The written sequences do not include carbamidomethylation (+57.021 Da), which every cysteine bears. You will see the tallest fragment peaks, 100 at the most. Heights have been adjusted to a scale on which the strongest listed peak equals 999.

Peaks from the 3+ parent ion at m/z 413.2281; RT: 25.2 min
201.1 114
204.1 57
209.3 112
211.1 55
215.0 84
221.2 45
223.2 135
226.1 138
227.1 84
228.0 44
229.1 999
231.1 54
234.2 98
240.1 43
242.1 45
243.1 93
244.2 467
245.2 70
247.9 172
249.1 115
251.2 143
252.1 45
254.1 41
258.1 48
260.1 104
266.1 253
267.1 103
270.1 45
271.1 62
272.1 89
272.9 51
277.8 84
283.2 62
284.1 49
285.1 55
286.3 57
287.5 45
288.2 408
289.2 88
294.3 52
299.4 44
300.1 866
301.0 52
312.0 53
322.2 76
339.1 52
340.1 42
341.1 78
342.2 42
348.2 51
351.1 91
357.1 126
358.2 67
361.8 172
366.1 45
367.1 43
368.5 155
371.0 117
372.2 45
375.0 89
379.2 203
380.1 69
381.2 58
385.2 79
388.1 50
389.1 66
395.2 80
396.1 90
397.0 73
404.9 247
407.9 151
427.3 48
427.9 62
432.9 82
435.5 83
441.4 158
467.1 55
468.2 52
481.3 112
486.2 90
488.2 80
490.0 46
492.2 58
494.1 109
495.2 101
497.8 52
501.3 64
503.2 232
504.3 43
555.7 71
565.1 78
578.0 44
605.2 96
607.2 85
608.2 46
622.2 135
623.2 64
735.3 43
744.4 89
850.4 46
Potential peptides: {"KMQDLGAHIPK": "very high"}
PTMs: none | Monoisotopic mass: 1236.6649 Da | Precursor mass error: -1.9 ppm | Cleavages seen: 7 of 10 | Protein match: 3-dehydroquinate dehydratase (aroD, P35146) | Species: Bacillus subtilis | Neutral mass: 1236.662 Da | Order not shown by the fragments: K1-M2, G6-A7, P10-K11
What each peak is:
244.2: y2
357.1: y3
494.1: y4
622.2: y6
368.5: y7²⁺
850.4: y8
260.1: b2
388.1: b3
503.2: b4
744.4: b7
441.4: b8²⁺
226.1: y2-H2O
486.2: b4-NH3
300.1: b5-H2O²⁺ or b5-NH3²⁺
504.3: b4 13C
623.2: y6 13C

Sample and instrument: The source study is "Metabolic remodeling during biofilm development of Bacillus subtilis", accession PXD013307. This sample is of Bacillus subtilis subsp. subtilis NCIB 3610 = ATCC 6051 = DSM 10 origin. Sample details: strain: NCIB 3610; material: pellicle biofilm cells; time: 28 h. Enzyme used for proteolysis: trypsin. Which fragmentation method? HCD. Low-resolution MS/MS; allow 0.5 m/z on fragment masses.